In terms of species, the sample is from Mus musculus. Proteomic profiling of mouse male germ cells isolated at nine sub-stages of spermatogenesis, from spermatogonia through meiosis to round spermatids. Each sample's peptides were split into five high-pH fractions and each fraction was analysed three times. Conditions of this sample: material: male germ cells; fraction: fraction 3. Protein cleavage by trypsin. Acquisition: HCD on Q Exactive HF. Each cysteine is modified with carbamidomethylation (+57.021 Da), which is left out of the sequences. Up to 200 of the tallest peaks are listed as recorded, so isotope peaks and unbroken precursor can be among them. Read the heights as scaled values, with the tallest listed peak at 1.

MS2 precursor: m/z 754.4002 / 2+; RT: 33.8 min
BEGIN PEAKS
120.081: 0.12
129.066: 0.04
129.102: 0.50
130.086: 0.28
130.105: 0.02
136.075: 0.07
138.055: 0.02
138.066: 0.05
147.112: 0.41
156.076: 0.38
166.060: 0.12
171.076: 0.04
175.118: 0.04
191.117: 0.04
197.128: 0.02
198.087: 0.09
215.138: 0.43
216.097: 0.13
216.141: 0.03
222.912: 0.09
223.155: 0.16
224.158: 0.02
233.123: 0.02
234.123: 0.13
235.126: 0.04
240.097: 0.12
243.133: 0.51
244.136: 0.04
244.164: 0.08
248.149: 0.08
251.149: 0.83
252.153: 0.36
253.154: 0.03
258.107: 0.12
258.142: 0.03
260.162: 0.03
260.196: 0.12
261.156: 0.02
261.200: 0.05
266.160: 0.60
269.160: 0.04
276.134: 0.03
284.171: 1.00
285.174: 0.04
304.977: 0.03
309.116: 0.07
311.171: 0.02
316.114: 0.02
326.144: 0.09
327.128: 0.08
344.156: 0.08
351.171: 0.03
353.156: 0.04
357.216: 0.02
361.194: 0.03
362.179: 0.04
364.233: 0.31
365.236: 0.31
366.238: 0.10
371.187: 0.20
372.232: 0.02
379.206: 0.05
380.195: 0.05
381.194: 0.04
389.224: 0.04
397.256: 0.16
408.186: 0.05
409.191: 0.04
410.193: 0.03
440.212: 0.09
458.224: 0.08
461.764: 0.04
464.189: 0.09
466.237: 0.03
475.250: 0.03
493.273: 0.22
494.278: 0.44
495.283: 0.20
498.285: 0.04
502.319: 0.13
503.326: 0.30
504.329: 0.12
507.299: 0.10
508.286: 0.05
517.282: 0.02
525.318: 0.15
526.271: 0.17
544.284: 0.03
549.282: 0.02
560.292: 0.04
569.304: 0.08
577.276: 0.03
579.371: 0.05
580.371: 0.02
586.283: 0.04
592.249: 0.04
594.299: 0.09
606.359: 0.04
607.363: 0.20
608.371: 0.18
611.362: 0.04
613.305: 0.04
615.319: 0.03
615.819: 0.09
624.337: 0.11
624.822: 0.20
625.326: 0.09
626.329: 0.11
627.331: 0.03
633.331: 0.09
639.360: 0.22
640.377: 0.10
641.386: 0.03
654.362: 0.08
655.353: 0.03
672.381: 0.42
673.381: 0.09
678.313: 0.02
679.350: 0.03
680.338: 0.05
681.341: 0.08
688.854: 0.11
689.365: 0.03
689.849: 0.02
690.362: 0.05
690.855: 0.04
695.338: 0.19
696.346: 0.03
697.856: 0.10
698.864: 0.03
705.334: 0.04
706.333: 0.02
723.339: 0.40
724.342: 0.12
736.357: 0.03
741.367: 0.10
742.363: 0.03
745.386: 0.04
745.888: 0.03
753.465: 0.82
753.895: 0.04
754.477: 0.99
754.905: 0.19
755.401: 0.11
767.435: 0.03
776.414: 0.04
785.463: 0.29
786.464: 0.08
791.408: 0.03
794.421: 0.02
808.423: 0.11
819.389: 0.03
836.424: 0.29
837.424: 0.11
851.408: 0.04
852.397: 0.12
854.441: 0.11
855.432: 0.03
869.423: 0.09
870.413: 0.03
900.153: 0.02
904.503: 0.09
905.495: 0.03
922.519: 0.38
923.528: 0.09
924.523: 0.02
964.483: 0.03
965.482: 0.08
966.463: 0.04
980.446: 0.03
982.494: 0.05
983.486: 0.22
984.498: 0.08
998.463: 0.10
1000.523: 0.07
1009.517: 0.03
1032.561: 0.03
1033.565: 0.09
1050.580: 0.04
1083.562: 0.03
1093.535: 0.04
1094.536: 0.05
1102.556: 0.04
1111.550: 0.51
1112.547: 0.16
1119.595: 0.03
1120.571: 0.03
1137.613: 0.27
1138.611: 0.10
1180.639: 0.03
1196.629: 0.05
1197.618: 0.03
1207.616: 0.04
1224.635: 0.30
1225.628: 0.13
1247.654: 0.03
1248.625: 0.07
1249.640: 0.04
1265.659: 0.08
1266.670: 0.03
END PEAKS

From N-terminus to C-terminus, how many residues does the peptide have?
12 residues long.

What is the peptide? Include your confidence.
- IEQSQHLFQIHK (0.99)

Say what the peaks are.
  147.112 y1
  284.171 y2
  397.256 y3
  525.318 y4
  672.381 y5
  785.463 y6
  922.519 y7
  461.764 y7^2
  1050.580 y8
  1137.613 y9
  569.304 y9^2
  1265.659 y10
  633.331 y10^2
  697.856 y11^2
  243.133 b2
  371.187 b3
  458.224 b4
  586.283 b5
  723.339 b6
  362.179 b6^2
  836.424 b7
  983.486 b8
  1111.550 b9
  1224.635 b10
  681.341 b11^2
  129.102 y1-H2O
  130.086 y1-NH3
  266.160 y2-H2O
  507.299 y4-H2O
  508.286 y4-NH3
  655.353 y5-NH3
  905.495 y7-NH3
  1033.565 y8-NH3
  517.282 y8-NH3^2
  1119.595 y9-H2O
  1120.571 y9-NH3
  1247.654 y10-H2O
  624.337 y10-H2O^2
  624.822 y10-NH3^2
  688.854 y11-H2O^2
  440.212 b4-H2O
  705.334 b6-H2O
  819.389 b7-NH3
  965.482 b8-H2O
  966.463 b8-NH3
  1093.535 b9-H2O
  1094.536 b9-NH3
  1207.616 b10-NH3
  215.138 a2
  808.423 a7
  745.386 parent-H2O^2
  198.087 internal QS-H2O
  216.097 internal QS
  223.155 internal HL-CO
  240.097 internal EQ-H2O
  251.149 internal HL
  258.107 internal EQ
  276.134 internal FQ
  326.144 internal QSQ-H2O
  344.156 internal QSQ
  353.156 internal SQH
  379.206 internal QHL
  466.237 internal SQHL
  120.081 Imm-F
  130.105 y1-H2O M+1
  216.141 a2 M+1
  224.158 internal HL-CO M+1
  244.136 b2 M+1
  285.174 y2 M+1
  625.326 y10-NH3^2 M+1
  673.381 y5 M+1
  706.333 b6-H2O M+1
  724.342 b6 M+1
  745.888 parent-H2O^2 M+1
  786.464 y6 M+1
  837.424 b7 M+1
  923.528 y7 M+1
  924.523 y7 M+2
  984.498 b8 M+1
  1112.547 b9 M+1
  1138.611 y9 M+1
  1225.628 b10 M+1
  1266.670 y10 M+1